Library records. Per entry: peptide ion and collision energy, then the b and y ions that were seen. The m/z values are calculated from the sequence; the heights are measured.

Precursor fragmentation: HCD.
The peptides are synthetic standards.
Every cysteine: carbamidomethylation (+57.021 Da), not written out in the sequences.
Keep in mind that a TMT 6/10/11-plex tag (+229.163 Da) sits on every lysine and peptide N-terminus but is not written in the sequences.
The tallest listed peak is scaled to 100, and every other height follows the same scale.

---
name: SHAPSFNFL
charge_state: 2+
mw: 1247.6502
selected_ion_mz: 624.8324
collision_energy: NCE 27
mz_values: [279.170, 311.679, 355.195, 393.213, 428.729, 454.261, 485.751, 525.298, 559.285, 622.351, 709.383, 724.366, 795.404, 856.451, 970.494]
intensity_values: [11, 1, 6, 3, 8, 9, 100, 32, 60, 1, 5, 10, 2, 9, 9]
ann: ["y2", "b4++", "b5++", "y3", "b6++", "b2", "b7++", "b3", "b8++", "b4", "b5", "y6", "y7", "b6", "b7"]

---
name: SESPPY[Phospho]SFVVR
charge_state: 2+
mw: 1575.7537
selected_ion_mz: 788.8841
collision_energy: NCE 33
mz_values: [175.119, 274.187, 317.202, 373.256, 446.245, 520.324, 522.749, 533.277, 607.356, 630.330, 727.382, 947.439, 970.412, 1044.491, 1057.444, 1131.523, 1204.512, 1303.581, 1402.649]
intensity_values: [67, 27, 25, 10, 63, 5, 3, 100, 3, 3, 2, 7, 3, 65, 3, 22, 9, 10, 12]
ann: ["y1", "y2", "b1", "y3", "b2", "y4", "y8++", "b3", "y5", "b4", "b5", "y7", "b6", "y8", "b7", "y9", "b8", "b9", "b10"]

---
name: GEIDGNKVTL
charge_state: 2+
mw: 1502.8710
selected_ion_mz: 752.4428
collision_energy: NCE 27
mz_values: [287.192, 416.234, 529.318, 586.837, 636.372, 644.345, 686.895, 689.476, 815.410, 860.540, 975.567, 1088.651, 1217.694]
intensity_values: [6, 22, 15, 29, 97, 100, 58, 6, 4, 61, 9, 9, 3]
ann: ["b1", "b2", "b3", "b7++", "b8++", "b4", "b9++", "y4", "b6", "y6", "y7", "y8", "y9"]

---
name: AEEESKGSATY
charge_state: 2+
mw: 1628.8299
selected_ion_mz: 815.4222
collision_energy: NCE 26
mz_values: [283.129, 301.207, 430.250, 559.292, 566.816, 595.327, 638.843, 674.361, 688.335, 724.885, 775.367, 855.477, 942.509, 1071.552, 1200.595, 1329.637]
intensity_values: [3, 12, 14, 11, 24, 11, 35, 64, 19, 100, 4, 7, 21, 14, 18, 19]
ann: ["y2", "b1", "b2", "b3", "b6++", "b7++", "b8++", "b9++", "b4", "b10++", "b5", "y6", "y7", "y8", "y9", "y10"]

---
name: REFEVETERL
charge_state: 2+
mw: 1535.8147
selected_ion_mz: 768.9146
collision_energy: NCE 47
mz_values: [132.102, 288.203, 386.271, 445.750, 510.272, 515.314, 518.293, 662.382, 746.404, 791.425, 890.493, 1019.536, 1151.558, 1249.626]
intensity_values: [16, 88, 83, 29, 84, 22, 25, 23, 100, 90, 22, 28, 19, 20]
ann: ["y1", "y2", "b1", "b5++", "b6++", "b2", "y4", "b3", "y6", "b4", "b5", "b6", "y9", "b8"]

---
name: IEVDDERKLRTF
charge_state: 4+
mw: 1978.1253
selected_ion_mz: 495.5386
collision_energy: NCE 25
mz_values: [350.564, 393.578, 431.921, 472.297, 503.286, 686.392, 801.419]
intensity_values: [2, 100, 22, 4, 5, 6, 20]
ann: ["y6+++", "y7+++", "y8+++", "b2", "y10+++", "b4", "b5"]

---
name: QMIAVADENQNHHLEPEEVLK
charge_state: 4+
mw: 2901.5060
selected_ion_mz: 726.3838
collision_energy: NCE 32
mz_values: [245.184, 294.718, 358.229, 359.239, 376.276, 472.287, 489.269, 489.360, 573.281, 588.428, 602.353, 610.975, 653.990, 661.880, 673.390, 686.341, 687.346, 711.025, 717.471, 729.355, 744.048, 772.369, 772.459, 787.430, 790.888, 805.392, 843.496, 859.418, 908.481, 915.960, 943.566, 958.523, 980.481, 1030.516, 1066.035, 1072.609, 1087.566, 1093.529, 1115.569, 1151.087, 1158.050, 1185.693, 1201.608, 1207.584, 1322.752, 1329.667, 1443.710, 1580.769]
intensity_values: [4, 1, 8, 2, 70, 34, 16, 100, 4, 36, 20, 3, 26, 2, 56, 9, 3, 1, 32, 14, 1, 17, 13, 3, 8, 4, 10, 24, 7, 16, 30, 16, 72, 8, 9, 5, 5, 5, 2, 1, 9, 4, 2, 2, 2, 1, 3, 1]
ann: ["y2++", "y3++", "b1", "y4++", "y1", "y6++", "b2", "y2", "b13+++", "y3", "b3", "b14+++", "b15+++", "y9++", "b4", "b16+++", "y15+++", "y16+++", "y4", "b17+++", "y17+++", "b18+++", "b5", "y11++", "b12++", "b19+++", "b6", "b13++", "y13++", "b14++", "y6", "b7", "b15++", "y15++", "y16++", "y7", "b8", "b17++", "y17++", "y18++", "b18++", "y8", "b9", "b19++", "y9", "b10", "b11", "b12"]